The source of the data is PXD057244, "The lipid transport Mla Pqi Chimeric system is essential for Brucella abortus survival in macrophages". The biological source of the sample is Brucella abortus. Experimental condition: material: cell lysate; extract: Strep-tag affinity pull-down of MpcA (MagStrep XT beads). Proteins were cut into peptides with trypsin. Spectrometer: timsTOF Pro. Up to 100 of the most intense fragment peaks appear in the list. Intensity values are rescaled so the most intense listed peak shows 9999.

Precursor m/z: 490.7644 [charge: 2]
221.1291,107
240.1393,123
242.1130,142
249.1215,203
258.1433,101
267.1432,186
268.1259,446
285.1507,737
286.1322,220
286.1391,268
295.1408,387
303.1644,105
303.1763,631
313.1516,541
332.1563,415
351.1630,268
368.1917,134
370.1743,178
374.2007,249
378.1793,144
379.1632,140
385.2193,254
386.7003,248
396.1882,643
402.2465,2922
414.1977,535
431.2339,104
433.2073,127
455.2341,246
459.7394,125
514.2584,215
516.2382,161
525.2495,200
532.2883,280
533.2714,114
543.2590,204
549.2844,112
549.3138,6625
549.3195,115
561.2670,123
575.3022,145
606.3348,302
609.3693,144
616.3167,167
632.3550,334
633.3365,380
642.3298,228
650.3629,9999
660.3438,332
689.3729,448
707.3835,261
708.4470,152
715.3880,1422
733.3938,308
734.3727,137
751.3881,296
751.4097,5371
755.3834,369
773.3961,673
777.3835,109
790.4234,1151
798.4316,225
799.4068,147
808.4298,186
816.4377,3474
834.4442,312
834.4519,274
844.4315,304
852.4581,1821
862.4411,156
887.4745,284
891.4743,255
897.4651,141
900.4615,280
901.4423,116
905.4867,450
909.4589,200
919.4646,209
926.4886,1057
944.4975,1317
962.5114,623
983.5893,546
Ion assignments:
- 303.1763: y2 +QR
- 402.2465: y3 +V
- 549.3138: y4 +F
- 650.3629: y5 +T
- 751.4097: y6 +T
- 852.4581: y7 +T
- 385.2193: y3-NH3
- 532.2883: y4-NH3
- 632.3550: y5-H2O
- 633.3365: y5-NH3
- 733.3938: y6-H2O
- 834.4442: y7-H2O
- 905.4867: y8-H2O
- 313.1516: b4-H2O
- 414.1977: b5-H2O
- 561.2670: b6-H2O
- 221.1291: internal TF-CO
- 249.1215: internal TF
Likeliest peptide: GATTTFVQR [confident]
Modifications: none | Chemical formula: C42H69N13O14 | Monoisotopic mass: 979.5087 Da | Matched intensity: 58% | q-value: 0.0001